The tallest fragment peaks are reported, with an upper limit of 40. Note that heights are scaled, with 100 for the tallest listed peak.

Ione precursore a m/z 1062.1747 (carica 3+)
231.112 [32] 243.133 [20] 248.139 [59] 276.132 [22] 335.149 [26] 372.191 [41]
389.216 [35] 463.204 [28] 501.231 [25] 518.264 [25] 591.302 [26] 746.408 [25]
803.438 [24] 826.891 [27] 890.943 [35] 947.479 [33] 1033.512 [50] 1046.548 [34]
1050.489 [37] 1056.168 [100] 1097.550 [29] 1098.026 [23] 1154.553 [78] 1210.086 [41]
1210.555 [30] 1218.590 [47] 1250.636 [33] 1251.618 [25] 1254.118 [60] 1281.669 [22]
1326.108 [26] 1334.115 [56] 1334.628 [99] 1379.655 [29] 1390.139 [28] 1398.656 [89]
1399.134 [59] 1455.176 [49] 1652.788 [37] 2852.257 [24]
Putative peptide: QFLEC[Carbamidomethyl]AQNQGDIKLC[Carbamidomethyl]EGFNEVLKQC[Carbamidomethyl]R (near certain, 99%)
Modified residues: carbamidomethylation on C5, carbamidomethylation on C15 and carbamidomethylation on C25
Elemental formula: C134H214N40O44S3
Protein match: Coiled-coil-helix-coiled-coil-helix domain-containing protein 2 (CHCHD2, Q9Y6H1)
Peaks accounted for: 335.149 = y2; 463.204 = y3; 591.302 = y4; 1046.548 = y8; 1250.636 = y10; 1379.655 = y11; 1652.788 = y13; 826.891 = y13^2+; 890.943 = y14^2+; 947.479 = y15^2+; 1033.512 = y17^2+; 1097.550 = y18^2+; 1154.553 = y19^2+; 1218.590 = y20^2+; 1254.118 = y21^2+; 1334.115 = y22^2+; 1398.656 = y23^2+; 1455.176 = y24^2+; 276.132 = b2; 389.216 = b3; 518.264 = b4; 1210.086 = y20-NH3^2+; 1390.139 = y23-NH3^2+; 372.191 = b3-NH3; 501.231 = b4-NH3; 248.139 = a2; 1056.168 = parent-H2O^3+; 243.133 = internal-LE; 1334.628 = y22^2+ M+1

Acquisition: The study covers Homo sapiens and Mus musculus. Digestion protease: trypsin. Mass spectrometer: Q Exactive.